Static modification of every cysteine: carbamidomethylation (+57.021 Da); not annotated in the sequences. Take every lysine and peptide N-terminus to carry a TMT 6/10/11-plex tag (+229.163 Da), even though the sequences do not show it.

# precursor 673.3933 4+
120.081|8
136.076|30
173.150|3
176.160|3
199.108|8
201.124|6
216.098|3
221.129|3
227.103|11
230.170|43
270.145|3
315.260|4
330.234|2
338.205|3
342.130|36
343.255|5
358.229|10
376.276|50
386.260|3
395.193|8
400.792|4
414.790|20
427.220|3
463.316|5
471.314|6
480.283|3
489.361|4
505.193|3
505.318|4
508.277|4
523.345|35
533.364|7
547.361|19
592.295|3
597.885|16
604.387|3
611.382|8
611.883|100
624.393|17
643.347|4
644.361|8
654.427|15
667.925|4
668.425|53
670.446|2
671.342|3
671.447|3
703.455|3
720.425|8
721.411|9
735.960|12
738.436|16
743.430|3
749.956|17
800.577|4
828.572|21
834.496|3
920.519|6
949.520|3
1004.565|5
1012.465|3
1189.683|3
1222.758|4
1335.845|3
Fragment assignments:
b7++: 611.883
b8++: 668.425
y1: 376.276
tag ion: 230.170
int. PED: 342.130
y2: 523.345
imm(Y): 136.076
b3: 828.572
b3++: 414.790
b6++: 547.361
y3: 624.393
b9++: 749.956
y4: 738.436
int. PE: 227.103
b1: 358.229
y4-NH3: 721.411
int. PPAE: 395.193
imm(F): 120.081
int. PE-CO: 199.108
y4-H2O: 720.425
b2: 471.314
b12++: 920.519
b4++: 463.316
int. PPAEL: 508.277
a3: 800.577
b7: 1222.758
int. YPED: 505.193
int. PPAELY: 671.342
int. NT: 216.098
y5-NH3: 834.496
b8: 1335.845
y6-NH3: 949.520
a1: 330.234
Top hit: QLKPPAELYPEDINTFK
Certainty: confident, 99%
Formula: C117[13C]12H203N24[15N]3O34; Error: +5.3 ppm; Matched intensity: 79%; Bonds covered: 13 of 16; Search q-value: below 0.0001; Protein: MICOS complex subunit Mic60 (Immt, Q8CAQ8); Observed mass: 2689.544 Da
Looks chimeric with: IWDVVEK, charge 2, m/z 673.91; its peaks: y2 505.318, y3 604.387, b3 644.361, y4 703.455, b4 743.430, y6 1004.565

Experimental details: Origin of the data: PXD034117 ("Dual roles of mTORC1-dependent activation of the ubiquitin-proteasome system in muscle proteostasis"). Sample: Mus musculus. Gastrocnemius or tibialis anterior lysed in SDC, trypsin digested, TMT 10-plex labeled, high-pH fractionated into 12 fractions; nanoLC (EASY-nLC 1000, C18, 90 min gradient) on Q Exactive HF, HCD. Recorded for this sample: material: skeletal muscle. The peptides come from proteins digested with trypsin. These spectra were measured on Q Exactive HF.